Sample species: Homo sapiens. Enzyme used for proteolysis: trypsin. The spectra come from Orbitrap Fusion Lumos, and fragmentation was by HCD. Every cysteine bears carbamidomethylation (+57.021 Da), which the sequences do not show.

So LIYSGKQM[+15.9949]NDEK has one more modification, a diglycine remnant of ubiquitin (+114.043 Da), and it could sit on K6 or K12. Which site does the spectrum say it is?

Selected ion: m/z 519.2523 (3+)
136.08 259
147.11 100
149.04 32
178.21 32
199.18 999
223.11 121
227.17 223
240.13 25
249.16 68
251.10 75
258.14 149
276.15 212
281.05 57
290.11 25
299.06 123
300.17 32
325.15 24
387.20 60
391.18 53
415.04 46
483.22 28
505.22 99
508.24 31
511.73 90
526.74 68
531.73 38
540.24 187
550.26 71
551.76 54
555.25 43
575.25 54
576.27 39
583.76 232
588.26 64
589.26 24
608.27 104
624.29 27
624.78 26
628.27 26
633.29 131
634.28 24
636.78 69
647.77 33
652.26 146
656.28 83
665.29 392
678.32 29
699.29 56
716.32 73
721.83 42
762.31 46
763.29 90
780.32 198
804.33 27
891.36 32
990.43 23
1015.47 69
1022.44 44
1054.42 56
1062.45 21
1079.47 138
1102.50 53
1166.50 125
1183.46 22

The site turns out to be K6: LIYSGK[+114.0429]QM[+15.9949]NDEK. Ion evidence (y2 at 276.15, y5 at 652.26 and y6 at 780.32) fits K6, not K12.

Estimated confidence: 0.99
Peak annotations:
ion	m/z
imm(Y)	136.08
y1	147.11
a2	199.18
internal-YS-CO	223.11
b2	227.17
internal-YS	251.10
y2-H2O	258.14
y2	276.15
internal-GK[+114.0429]	300.17
internal-SGK[+114.0429]	387.20
y3	391.18
y4	505.22
y8-CH4SO++	508.24
y7++	511.73
y8-NH3++	531.73
y8++	540.24
internal-YSGK[+114.0429]	550.26
y9-CH4SO++	551.76
y9-NH3++	575.25
y9++	583.76
y5-CH4SO	588.26
y10-CH4SO++	633.29
y5	652.26
y10-H2O++	656.28
y10++	665.29
y6-CH4SO	716.32
y11++	721.83
y6-H2O	762.31
y6-NH3	763.29
y6	780.32
y8-CH4SO	1015.47
y8-NH3	1062.45
y8	1079.47
y9	1166.50